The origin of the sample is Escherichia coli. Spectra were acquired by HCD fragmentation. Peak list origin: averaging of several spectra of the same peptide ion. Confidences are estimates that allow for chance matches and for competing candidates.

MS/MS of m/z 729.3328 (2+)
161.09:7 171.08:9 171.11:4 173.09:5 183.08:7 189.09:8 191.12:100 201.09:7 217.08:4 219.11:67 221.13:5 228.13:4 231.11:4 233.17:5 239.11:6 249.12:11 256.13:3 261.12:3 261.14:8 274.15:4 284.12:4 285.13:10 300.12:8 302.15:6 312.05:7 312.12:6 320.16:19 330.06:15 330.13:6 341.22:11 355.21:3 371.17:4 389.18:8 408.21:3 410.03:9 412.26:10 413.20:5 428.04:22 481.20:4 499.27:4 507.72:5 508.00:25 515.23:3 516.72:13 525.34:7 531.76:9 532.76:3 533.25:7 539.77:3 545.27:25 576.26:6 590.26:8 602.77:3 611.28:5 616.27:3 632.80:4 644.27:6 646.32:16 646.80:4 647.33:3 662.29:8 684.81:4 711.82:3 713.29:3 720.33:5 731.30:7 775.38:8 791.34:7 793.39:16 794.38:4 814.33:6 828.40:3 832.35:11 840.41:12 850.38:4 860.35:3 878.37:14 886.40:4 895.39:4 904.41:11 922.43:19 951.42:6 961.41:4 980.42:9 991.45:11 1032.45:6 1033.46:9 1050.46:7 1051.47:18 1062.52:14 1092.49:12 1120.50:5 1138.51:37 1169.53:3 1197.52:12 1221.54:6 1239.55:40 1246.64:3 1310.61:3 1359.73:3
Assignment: AFTSEEFTHFLE
Confidence: confident
Chemical formula: C68H92N14O22 | Calculated monoisotopic mass: 1456.6511 Da | Share of listed intensity explained: 60% | Bond coverage: 10 of 11
Marked peaks: 161.09 internal TS-CO, 171.08 internal TS-H2O, 189.09 internal TS, 191.12 a2, 217.08 internal SE, 219.11 b2, 221.13 internal FT-CO, 231.11 internal FT-H2O, 239.11 internal TH, 249.12 internal FT, 261.14 y2, 285.13 internal HF, 302.15 b3-H2O, 320.16 b3, 389.18 b4-H2O, 408.21 y3, 499.27 internal THFL, 515.23 internal EFTH, 516.72 b9-H2O++, 533.25 internal FTHF, 545.27 y4, 590.26 b10-H2O++, 611.28 y10-H2O++, 646.32 y5, 646.80 b11-H2O++, 647.33 y5 iso1, 684.81 y11-H2O++, 720.33 precursor-H2O++, 775.38 y6-H2O, 793.39 y6, 794.38 y6 iso1, 895.39 b8-H2O, 904.41 y7-H2O, 922.43 y7, 1032.45 b9-H2O, 1033.46 y8-H2O, 1050.46 b9, 1051.47 y8, 1120.50 y9-H2O, 1138.51 y9, 1169.53 a10, 1197.52 b10, 1221.54 y10-H2O, 1239.55 y10, 1310.61 b11